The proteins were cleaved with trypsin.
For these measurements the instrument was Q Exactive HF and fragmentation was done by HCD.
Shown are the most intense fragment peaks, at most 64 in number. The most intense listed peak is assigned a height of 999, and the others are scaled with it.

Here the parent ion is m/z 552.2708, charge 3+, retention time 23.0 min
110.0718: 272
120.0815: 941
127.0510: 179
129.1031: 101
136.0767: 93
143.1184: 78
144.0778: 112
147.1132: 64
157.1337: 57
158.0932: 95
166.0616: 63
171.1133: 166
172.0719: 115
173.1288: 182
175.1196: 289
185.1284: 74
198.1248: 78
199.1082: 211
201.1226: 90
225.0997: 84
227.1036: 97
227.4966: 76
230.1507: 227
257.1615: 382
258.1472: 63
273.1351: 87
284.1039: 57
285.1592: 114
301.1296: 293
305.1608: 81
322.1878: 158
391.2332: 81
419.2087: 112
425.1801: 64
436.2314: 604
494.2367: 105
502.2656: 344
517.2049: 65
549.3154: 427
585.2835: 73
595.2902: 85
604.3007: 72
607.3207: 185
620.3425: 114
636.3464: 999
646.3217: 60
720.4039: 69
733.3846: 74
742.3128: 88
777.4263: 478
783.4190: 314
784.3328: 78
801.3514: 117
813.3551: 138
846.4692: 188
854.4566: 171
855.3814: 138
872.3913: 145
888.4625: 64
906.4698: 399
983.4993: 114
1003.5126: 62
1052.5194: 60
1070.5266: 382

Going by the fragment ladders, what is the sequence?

The precursor appears at m/z 552.2708 with charge 3+; its neutral mass is 1653.791 Da.

The y series is read from the C-terminus and starts from water plus a proton (19.018):
y1 175.1196: +156.1018 = R
y2 322.1878: +147.0682 = F
y3 436.2314: +114.0436 = N
y4 549.3154: +113.0840 = L/I
y5 636.3464: +87.0310 = S
y6 783.4190: +147.0726 = F
y7 854.4566: +71.0376 = A
y8 983.4993: +129.0427 = E
y9 1070.5266: +87.0273 = S
MH+ exceeds the last y ion by 584.27, corresponding to an unassigned stretch

Reading from the N-terminal end, the b series starts at a proton (1.007):
b1 172.0719: +171.0646 = N with the terminal +57.02
b2 285.1592: +113.0873 = L/I
b4 585.2835: +300.1243 = a gap that may be H + Y, or N + W (this step gives no order)
b6 801.3514: +216.0679 = a gap that may be D + T, or E + S (this step gives no order)
b7 872.3913: +71.0399 = A

So far the sequence reads [Carbamidomethyl]-NL{300.1243}SEAFSLNFR, with masses in place of the unread parts. I and L are not distinguished.

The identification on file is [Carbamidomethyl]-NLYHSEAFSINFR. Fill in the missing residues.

YH accounts for the 300.1243 gap (calc. 300.122).
The whole peptide comes to 1653.790 Da, against 1653.791 measured.

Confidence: 85%
Assigned peaks: 636.3464 [y5+], 120.0815 [Imm-F], 436.2314 [y3+], 549.3154 [y4+], 257.1615 [a2+], 1070.5266 [y9+], 783.4190 [y6+], 301.1296 [int. YH], 175.1196 [y1+], 110.0718 [Imm-H], 173.1288 [int. SI-CO], 854.4566 [y7+], 322.1878 [y2+], 872.3913 [b7+], 801.3514 [b6+], 172.0719 [b1+], 285.1592 [b2+], 983.4993 [y8+], 419.2087 [y3-NH3+], 144.0778 [a1+], 158.0932 [y1-NH3+], 136.0767 [Imm-Y], 201.1226 [int. SI], 273.1351 [int. YH-CO], 595.2902 [y10-H2O++], 225.0997 [int. HS], 305.1608 [y2-NH3+], 784.3328 [b6-NH3+], 585.2835 [b4+], 604.3007 [y10++], 517.2049 [int. YHSE], 425.1801 [int. HSEA], 1052.5194 [y9-H2O+]